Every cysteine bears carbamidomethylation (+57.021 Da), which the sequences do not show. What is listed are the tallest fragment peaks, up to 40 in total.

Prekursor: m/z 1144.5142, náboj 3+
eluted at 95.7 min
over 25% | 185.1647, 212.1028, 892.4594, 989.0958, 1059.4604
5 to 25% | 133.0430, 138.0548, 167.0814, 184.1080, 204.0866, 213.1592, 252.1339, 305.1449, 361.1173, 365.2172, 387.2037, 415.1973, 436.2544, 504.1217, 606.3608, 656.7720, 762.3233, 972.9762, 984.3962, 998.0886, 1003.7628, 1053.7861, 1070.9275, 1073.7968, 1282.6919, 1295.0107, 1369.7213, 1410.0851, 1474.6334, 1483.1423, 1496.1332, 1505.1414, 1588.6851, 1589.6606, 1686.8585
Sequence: none found
Neutral mass: 3430.521 Da

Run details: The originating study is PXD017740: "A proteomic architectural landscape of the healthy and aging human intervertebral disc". Species sampled: Homo sapiens. Recorded for this sample: material: intervertebral disc; extract: 4M guanidine hydrochloride extract, tryptic peptides; fraction: high pH reversed-phase fraction 2. Protease: trypsin. Run on Orbitrap Fusion Lumos, fragmented with HCD.